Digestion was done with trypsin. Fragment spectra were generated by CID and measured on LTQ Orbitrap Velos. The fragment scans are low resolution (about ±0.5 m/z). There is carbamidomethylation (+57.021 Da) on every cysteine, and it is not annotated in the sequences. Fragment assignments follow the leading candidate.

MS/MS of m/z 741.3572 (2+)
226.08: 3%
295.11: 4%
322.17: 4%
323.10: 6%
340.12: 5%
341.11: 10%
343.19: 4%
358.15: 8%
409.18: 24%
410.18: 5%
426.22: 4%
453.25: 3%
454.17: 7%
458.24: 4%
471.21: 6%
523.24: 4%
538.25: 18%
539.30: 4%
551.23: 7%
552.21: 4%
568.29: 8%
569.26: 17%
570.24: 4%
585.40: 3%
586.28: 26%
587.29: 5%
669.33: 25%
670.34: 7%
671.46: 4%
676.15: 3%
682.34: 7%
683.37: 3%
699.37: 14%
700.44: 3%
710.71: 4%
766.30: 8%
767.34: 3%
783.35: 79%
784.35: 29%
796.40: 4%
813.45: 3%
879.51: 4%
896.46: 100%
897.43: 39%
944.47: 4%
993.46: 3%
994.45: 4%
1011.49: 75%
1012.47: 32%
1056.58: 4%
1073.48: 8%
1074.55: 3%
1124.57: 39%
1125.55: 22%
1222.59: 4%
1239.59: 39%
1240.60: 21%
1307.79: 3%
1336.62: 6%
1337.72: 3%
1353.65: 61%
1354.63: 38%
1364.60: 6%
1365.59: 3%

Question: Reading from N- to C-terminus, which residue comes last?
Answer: Arginine, i.e. R.

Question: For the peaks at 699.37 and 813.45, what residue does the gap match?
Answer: Delta = 114.08; match: asparagine (N) (residue mass 114.04).

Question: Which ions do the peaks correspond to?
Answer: b(2)-NH3 = 226.08 | y(2) = 322.17 | b(3)-H2O = 340.12 | b(3)-NH3 = 341.11 | b(3) = 358.15 | y(3) = 409.18 | y(3) 13C = 410.18 | b(4)-H2O = 453.25 | b(4)-NH3 = 454.17 | b(4) = 471.21 | y(4) = 538.25 | y(4) 13C = 539.30 | b(5)-H2O = 568.29 | b(5)-NH3 = 569.26 | b(5)-NH3 13C = 570.24 | b(5) = 586.28 | b(5) 13C = 587.29 | y(5) = 669.33 | y(5) 13C = 670.34 | b(6)-NH3 = 682.34 | b(6)-NH3 13C = 683.37 | b(6) = 699.37 | b(6) 13C = 700.44 | y(6)-NH3 = 766.30 | y(6)-NH3 13C = 767.34 | y(6) = 783.35 | y(6) 13C = 784.35 | b(7)-NH3 = 796.40 | b(7) = 813.45 | y(7)-NH3 = 879.51 | y(7) = 896.46 | y(7) 13C = 897.43 | b(8) = 944.47 | y(8)-H2O = 993.46 | y(8)-NH3 = 994.45 | y(8) = 1011.49 | y(8) 13C = 1012.47 | b(9)-NH3 = 1056.58 | b(9) = 1073.48 | b(9) 13C = 1074.55 | y(9) = 1124.57 | y(9) 13C = 1125.55 | y(10)-NH3 = 1222.59 | y(10) = 1239.59 | y(10) 13C = 1240.60 | y(11)-NH3 = 1336.62 | y(11)-NH3 13C = 1337.72 | y(11) = 1353.65 | y(11) 13C = 1354.63

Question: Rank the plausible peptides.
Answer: KNDLDINMESFR
Probability: 99%

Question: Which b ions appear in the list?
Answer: b3, b4, b5, b6, b7, b8 and b9.

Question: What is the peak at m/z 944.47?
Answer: That peak, m/z 944.47, is b(8): the first 8 residues (KNDLDINM), charge 1+.

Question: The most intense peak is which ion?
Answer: At m/z 896.46 the ion is y(7), which denotes the last 7 residues (INMESFR), charge 1+.